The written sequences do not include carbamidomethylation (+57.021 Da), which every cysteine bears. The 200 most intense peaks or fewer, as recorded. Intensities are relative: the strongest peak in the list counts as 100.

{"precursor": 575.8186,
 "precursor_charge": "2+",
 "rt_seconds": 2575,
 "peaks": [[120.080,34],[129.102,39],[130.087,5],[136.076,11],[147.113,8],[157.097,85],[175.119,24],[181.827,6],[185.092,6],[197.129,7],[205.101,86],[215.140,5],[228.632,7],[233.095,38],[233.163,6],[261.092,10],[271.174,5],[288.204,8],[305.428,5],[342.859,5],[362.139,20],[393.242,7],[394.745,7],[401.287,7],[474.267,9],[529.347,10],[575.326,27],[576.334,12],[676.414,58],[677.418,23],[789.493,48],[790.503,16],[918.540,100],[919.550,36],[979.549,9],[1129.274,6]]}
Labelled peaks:
175.119  y(1)
288.204  y(2)
401.287  y(3)
529.347  y(4)
676.414  y(5)
789.493  y(6)
918.540  y(7)
233.095  b(2)
362.139  b(3)
271.174  y(2)-NH3
205.101  a(2)
261.092  internal ME
120.080  immonium F
677.418  y(5) isotope
790.503  y(6) isotope
919.550  y(7) isotope
Leading candidate: TMEIFQLLR
Estimated probability: 99%
Next best: none close
Modifications: none
Formula: C52H87N13O14S
Backbone bonds with an ion: 7 of 8
Protein match: Mediator of RNA polymerase II transcription subunit 30 (MED30, Q96HR3)
Protein positions: 48-56
Organism: Homo sapiens
Precursor neutral mass: 1149.623 Da
Residues the ladder does not order: T1-M2

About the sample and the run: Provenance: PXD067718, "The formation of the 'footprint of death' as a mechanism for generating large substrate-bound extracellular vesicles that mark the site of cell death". Species of origin: Homo sapiens. Sample conditions: strain: A431; treatment: BH3-mimetic cocktail (ABT-737 plus S63845); dose: 2.5 µM ABT-737, 0.5 µM S63845. Digestion was done with trypsin. Which instrument and fragmentation? Orbitrap Eclipse and HCD.